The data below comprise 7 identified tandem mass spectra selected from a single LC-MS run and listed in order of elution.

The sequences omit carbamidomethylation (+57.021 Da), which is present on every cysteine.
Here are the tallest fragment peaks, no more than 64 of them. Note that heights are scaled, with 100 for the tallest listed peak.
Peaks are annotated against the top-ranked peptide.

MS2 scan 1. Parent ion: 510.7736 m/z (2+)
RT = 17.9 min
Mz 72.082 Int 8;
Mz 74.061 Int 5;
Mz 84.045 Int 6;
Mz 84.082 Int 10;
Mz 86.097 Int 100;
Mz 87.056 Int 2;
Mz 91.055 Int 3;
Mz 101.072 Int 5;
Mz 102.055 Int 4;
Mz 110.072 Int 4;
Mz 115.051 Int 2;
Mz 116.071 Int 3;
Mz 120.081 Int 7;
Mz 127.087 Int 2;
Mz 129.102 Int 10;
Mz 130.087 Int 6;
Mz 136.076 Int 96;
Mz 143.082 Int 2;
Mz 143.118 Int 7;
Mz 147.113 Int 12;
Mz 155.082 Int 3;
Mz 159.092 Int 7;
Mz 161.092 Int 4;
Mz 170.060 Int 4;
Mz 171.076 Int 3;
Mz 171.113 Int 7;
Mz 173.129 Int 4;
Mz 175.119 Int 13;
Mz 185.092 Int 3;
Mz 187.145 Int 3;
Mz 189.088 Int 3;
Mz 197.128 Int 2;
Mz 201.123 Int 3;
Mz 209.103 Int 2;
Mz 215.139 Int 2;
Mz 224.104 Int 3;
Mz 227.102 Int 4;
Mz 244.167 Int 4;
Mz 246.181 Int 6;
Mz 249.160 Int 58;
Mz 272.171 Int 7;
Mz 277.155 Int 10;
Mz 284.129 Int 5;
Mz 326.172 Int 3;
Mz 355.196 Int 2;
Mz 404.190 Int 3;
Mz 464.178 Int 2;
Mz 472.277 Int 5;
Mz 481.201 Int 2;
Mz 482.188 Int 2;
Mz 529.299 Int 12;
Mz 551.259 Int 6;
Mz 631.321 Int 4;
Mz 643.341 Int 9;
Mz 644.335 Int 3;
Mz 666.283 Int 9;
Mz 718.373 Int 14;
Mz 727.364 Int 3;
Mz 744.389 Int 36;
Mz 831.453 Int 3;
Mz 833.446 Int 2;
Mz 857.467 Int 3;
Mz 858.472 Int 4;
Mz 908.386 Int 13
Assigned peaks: y1 147.113, y2 246.181, y4 472.277, y5 529.299, y6 643.341, y7 744.389, y8 857.467, b2 277.155, y1-H2O 129.102, y1-NH3 130.087, y7-NH3 727.364, a2 249.160, GP-CO internal 127.087, GP internal 155.082, IT-CO internal 187.145, IT-H2O internal 197.128, IT internal 215.139, PE internal 227.102, PEV internal 326.172, Imm-V 72.082, Imm-T 74.061, Imm-E-H2O 84.045, Imm-K-NH3 84.082, Imm-L/I 86.097, Imm-N 87.056, Imm-E 102.055, Imm-Y 136.076, y8 iso1 858.472
Peptide candidates:
1. YITNGPEVK (confident, 99%)
Precursor mass error: +3.8 ppm
Cleavages seen: 7 of 8
Order taken from the database: P6-E7
Further peaks fit a co-eluting peptide: LGGQDFNDR [z=2] - b2 171.113, y1 175.119, y3 404.190, y4 551.259, y5 666.283, y8 908.386

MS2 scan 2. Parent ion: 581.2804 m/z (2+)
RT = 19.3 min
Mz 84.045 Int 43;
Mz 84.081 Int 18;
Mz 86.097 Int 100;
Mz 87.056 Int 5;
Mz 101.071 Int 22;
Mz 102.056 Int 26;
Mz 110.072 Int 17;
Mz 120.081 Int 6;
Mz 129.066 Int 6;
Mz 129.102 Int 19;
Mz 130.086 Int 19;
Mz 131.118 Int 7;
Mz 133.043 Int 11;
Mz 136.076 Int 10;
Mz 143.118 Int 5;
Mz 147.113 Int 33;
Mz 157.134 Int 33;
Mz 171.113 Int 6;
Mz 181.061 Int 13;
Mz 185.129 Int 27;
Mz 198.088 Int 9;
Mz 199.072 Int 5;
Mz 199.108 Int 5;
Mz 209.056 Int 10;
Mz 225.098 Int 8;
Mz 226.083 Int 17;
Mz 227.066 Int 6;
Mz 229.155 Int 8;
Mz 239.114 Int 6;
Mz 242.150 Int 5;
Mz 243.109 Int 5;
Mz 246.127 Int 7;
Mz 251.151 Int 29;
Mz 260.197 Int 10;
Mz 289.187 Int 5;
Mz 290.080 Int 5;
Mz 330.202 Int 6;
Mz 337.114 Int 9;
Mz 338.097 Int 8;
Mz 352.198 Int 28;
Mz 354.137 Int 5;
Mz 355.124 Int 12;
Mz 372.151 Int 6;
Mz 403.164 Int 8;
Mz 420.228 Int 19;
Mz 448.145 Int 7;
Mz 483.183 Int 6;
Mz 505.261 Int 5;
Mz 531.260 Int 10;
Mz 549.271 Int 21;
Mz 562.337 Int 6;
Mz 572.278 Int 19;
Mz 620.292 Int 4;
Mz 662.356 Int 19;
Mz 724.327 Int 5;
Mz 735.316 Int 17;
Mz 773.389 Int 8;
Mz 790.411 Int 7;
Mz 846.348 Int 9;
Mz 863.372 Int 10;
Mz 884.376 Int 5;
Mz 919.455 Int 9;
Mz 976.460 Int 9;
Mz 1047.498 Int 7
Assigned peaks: y1 147.113, y2 260.197, y3 420.228, y4 549.271, y5 662.356, y6 790.411, y7 919.455, b2 243.109, b3 372.151, y1-H2O 129.102, y1-NH3 130.086, y4-H2O 531.260, y6-NH3 773.389, b2-H2O 225.098, b2-NH3 226.083, b3-H2O 354.137, b3-NH3 355.124, b4-NH3 483.183, b6-H2O 724.327, a1 101.071, p-H2O(2+) 572.278, QL internal 242.150, EC internal 290.080, LEC internal 403.164, Imm-E-H2O 84.045, Imm-K-NH3 84.081, Imm-L/I 86.097, Imm-N 87.056, Imm-E 102.056, Imm-C(cam) 133.043
Peptide candidates:
1. QNEQLECIK (probable, 90%)
Precursor mass error: -2.9 ppm
Cleavages seen: 7 of 8
Order taken from the database: Q1-N2

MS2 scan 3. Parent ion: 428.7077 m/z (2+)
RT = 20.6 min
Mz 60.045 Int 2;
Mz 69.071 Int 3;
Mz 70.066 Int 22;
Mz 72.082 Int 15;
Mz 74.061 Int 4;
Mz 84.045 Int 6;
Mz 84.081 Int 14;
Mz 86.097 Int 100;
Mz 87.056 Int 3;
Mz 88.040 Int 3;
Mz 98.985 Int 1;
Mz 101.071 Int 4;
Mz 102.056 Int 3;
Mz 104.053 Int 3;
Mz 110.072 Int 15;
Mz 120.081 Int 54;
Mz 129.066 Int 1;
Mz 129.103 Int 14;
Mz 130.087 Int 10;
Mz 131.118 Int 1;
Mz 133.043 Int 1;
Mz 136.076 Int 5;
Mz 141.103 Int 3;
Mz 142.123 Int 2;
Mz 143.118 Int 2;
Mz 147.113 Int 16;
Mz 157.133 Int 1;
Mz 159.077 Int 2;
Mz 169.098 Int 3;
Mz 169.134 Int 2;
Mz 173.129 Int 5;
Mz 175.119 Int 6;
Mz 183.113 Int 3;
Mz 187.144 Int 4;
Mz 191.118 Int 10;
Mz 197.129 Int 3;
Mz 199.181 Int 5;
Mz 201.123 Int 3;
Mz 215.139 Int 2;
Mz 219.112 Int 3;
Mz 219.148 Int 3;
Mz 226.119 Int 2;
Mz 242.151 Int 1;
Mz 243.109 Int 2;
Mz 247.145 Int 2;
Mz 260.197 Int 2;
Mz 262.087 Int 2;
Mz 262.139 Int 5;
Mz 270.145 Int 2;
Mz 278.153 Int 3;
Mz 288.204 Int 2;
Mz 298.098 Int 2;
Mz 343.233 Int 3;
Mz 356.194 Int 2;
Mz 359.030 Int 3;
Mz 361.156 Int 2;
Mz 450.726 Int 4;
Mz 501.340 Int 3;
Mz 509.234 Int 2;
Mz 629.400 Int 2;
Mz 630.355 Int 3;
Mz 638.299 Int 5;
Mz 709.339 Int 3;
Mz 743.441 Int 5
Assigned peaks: y1 147.113, y2 278.153, y5 638.299, y6 709.339, b2 219.112, y1-H2O 129.103, y1-NH3 130.087, a2 191.118, TCV internal 361.156, Imm-V 72.082, Imm-T 74.061, Imm-K-NH3 84.081, Imm-M 104.053, Imm-F 120.081, Imm-C(cam) 133.043
Peptide candidates:
1. FATCVMK (probable, 95%)
Precursor mass error: +3.0 ppm
Cleavages seen: 4 of 6
Order taken from the database: T3-V5

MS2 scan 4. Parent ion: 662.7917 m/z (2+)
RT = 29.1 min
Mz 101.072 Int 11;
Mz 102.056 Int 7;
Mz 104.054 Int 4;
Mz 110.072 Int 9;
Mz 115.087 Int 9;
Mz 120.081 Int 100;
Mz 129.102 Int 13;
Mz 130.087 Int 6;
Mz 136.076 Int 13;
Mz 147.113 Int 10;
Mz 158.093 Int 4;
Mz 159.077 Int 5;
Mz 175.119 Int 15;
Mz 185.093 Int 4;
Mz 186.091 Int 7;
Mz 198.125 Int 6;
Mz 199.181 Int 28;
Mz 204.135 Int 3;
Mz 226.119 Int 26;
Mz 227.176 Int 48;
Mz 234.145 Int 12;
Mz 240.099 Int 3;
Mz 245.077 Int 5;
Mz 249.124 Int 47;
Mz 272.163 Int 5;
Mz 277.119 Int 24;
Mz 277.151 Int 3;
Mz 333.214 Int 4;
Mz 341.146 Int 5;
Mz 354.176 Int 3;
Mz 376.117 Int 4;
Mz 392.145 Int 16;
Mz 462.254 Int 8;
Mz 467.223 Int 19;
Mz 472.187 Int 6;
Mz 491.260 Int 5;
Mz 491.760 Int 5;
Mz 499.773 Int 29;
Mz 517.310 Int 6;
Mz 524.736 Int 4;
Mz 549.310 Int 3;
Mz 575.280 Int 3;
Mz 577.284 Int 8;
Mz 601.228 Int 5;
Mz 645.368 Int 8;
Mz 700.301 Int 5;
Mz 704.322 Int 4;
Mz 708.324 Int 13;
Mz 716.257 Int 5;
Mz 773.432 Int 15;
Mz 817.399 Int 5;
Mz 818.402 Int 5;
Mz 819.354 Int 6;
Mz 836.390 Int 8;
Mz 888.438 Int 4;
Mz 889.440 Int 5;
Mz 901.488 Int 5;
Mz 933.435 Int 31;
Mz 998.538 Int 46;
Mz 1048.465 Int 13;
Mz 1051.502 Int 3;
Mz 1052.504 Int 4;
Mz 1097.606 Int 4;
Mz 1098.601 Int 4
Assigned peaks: y1 147.113, y2 234.145, y3 333.214, y4 462.254, y5 577.284, y6 708.324, y7 836.390, y8 933.435, y8(2+) 467.223, y9 1048.465, y9(2+) 524.736, b2 277.119, b3 392.145, y1-H2O 129.102, y1-NH3 130.087, y7-NH3 819.354, a2 249.124, PQ-CO internal 198.125, PQ internal 226.119, ED internal 245.077, DPQ internal 341.146, MDE internal 376.117, DPQM internal 472.187, PQMDE internal 601.228, PQMDEV internal 700.301, Imm-Q 101.072, Imm-E 102.056, Imm-M 104.054, Imm-F 120.081
Peptide candidates:
1. FEDPQMDEVSK (confident, 99%)
Precursor mass error: +2.7 ppm
Cleavages seen: 9 of 10
Order taken from the database: F1-E2
Further peaks fit a co-eluting peptide: ILVPQQQGSVVR [z=2] - y1 175.119, b2 227.176, y5 517.310, y6 645.368, y7 773.432, y8 901.488, y9 998.538, y10 1097.606

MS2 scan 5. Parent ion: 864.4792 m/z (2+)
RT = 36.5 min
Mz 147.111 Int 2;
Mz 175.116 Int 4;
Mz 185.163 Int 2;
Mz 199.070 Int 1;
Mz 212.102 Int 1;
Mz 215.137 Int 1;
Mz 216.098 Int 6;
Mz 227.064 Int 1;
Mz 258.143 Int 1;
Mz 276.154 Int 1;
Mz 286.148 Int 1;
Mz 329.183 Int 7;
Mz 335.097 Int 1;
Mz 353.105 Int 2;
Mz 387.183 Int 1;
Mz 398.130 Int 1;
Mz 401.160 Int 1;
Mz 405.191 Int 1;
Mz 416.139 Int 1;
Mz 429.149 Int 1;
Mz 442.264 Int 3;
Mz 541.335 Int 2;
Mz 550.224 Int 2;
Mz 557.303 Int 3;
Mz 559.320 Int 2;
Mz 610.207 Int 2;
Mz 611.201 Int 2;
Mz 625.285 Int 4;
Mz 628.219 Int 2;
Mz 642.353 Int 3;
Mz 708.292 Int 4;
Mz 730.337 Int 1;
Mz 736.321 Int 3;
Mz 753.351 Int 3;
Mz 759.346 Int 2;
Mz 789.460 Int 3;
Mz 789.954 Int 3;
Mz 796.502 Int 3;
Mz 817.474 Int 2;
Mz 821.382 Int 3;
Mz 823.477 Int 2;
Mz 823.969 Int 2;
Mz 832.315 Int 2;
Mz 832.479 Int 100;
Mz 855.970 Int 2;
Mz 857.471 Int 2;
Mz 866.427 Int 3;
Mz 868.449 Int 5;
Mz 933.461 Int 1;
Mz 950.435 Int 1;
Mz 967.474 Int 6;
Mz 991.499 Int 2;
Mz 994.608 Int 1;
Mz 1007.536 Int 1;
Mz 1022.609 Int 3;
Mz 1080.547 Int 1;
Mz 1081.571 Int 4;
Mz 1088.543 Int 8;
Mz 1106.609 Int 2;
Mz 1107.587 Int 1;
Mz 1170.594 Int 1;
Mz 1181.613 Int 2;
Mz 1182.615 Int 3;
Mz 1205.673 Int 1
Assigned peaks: y1 175.116, y5 559.320, y9 1088.543, b2 216.098, b3 329.183, b4 442.264, b5 541.335, b7 796.502, b9 1022.609, y6-CH4SO 642.353, y8-CH4SO 868.449, y10-NH3 1170.594, b2-NH3 199.070, a9 994.608, p-CH4SO(2+) 832.479, p-NH3(2+) 855.970
Peptide candidates:
1. SQLLVVRPEM[Oxidation]PSSLR (confident, 99%)
Precursor mass error: +2.2 ppm
Cleavages seen: 9 of 14
Order taken from the database: S1-Q2, P8-E9, P11-L14
Further peaks fit a co-eluting peptide: EDGNETITIQGYEEK [z=2] - y1 147.111, y2 276.154, b4 416.139, y5 625.285, y7 866.427, y8 967.474

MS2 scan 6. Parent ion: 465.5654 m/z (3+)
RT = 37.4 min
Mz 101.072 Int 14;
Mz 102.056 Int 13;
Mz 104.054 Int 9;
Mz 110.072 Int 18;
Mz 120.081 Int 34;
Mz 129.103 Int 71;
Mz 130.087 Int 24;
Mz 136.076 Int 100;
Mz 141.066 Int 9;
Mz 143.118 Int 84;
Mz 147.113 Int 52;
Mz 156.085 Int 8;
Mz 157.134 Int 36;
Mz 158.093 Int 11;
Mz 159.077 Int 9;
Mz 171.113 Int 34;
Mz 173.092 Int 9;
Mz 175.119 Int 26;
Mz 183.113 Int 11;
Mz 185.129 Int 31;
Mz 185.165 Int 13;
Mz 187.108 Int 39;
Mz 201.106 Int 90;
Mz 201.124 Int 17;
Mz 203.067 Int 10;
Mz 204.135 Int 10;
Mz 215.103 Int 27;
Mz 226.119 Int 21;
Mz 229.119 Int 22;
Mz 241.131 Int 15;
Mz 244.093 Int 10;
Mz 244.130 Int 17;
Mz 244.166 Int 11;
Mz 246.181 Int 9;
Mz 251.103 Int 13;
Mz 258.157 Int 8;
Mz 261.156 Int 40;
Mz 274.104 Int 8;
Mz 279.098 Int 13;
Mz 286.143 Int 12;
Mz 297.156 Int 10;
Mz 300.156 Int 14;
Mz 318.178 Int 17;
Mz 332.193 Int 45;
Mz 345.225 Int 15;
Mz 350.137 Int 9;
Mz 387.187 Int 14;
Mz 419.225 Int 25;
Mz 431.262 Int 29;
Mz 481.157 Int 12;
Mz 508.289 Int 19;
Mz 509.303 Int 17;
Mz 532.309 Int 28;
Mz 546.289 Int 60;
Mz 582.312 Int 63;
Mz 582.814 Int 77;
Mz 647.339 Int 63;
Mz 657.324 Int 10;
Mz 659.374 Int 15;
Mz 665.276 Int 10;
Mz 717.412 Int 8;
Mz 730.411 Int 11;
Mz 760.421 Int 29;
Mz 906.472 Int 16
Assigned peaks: y1 147.113, y2 261.156, y3 332.193, y4 431.262, y5 546.289, y6 659.374, y7 730.411, b2 185.129, b4 387.187, b6 665.276, y1-H2O 129.103, y1-NH3 130.087, y2-NH3 244.130, a2 157.134, a3 244.166, ASD internal 274.104, DAL internal 300.156, YDA internal 350.137, SDYD internal 481.157, Imm-Y 136.076
Peptide candidates:
1. LASDYDALDVANK (confident, 99%)
Precursor mass error: +1.3 ppm
Cleavages seen: 9 of 12
Order taken from the database: L1-A2, S3-D4, Y5-D6

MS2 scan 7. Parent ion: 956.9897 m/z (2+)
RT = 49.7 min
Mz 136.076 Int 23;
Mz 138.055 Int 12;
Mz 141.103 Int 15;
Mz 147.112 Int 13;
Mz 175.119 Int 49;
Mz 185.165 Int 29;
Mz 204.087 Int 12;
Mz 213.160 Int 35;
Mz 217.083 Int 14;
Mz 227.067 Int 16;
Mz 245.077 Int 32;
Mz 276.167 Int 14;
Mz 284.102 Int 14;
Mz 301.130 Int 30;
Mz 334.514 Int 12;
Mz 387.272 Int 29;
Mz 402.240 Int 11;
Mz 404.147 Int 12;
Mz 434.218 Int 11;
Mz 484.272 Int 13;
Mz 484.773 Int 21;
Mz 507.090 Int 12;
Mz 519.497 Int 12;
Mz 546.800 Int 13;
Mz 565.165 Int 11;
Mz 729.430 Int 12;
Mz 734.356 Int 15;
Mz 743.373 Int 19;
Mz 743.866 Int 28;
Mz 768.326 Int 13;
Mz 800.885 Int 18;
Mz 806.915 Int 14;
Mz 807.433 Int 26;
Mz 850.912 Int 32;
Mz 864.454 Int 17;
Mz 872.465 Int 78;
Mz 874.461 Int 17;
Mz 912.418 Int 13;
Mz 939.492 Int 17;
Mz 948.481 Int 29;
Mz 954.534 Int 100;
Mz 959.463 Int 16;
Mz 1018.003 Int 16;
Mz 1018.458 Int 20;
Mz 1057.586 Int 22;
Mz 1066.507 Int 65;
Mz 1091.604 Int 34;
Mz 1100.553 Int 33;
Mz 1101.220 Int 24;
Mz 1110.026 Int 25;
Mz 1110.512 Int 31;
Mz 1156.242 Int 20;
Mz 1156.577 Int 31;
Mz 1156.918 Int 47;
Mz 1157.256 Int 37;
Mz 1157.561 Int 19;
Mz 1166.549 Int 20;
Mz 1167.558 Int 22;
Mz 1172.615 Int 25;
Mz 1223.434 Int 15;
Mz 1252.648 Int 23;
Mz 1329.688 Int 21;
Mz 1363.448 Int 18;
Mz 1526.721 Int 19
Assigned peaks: y1 175.119, y3 434.218, y7 872.465, y9 1057.586, y10 1172.615, b2 301.130, b2-NH3 284.102, p-NH3(2+) 948.481
Peptide candidates:
1. WNLGNGVDGKPVELVCR (probable, 90%)
Precursor mass error: +1.2 ppm
Cleavages seen: 6 of 16
Order taken from the database: W1-N2, L3-V7, G9-K10, P11-L14, V15-C16

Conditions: Protease: trypsin. Ion dissociation was performed by HCD.